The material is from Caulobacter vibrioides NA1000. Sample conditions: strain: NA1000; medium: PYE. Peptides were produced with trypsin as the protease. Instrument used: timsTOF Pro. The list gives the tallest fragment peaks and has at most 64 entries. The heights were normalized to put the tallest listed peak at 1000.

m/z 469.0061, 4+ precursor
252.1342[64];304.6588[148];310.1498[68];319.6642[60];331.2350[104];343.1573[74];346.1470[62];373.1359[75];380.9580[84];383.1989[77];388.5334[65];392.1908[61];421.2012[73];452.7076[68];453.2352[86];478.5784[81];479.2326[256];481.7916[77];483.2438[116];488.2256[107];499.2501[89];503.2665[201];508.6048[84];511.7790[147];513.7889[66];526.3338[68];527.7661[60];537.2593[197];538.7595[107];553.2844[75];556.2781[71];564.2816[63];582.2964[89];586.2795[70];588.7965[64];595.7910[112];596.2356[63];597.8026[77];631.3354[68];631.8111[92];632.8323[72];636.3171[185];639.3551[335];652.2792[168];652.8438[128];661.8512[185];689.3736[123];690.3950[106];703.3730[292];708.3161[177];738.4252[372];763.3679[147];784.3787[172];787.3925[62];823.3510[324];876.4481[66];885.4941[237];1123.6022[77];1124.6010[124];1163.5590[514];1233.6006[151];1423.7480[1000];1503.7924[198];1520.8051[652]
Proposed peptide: AAPIPTAQTHFVNGHALK
Assignment confidence: 0.99
Mods: none
Monoisotopic mass: 1872.0006 Da
Intensity explained: 42%
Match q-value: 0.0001
Taxon: Caulobacter vibrioides
Measured neutral mass: 1871.995 Da
Stretches of unproven order: A1-I4, A7-Q8, N13-G14, A16-K18
Fragment assignments: 331.2350 y3, 499.2501 internal PTAQT, 503.2665 y9-NH3++, 511.7790 y9++, 639.3551 y6, 652.8438 y12-H2O++, 661.8512 y12++, 703.3730 b14++, 738.4252 y7, 885.4941 y8, 1123.6022 y10, 1423.7480 y13, 1503.7924 y14-NH3, 1520.8051 y14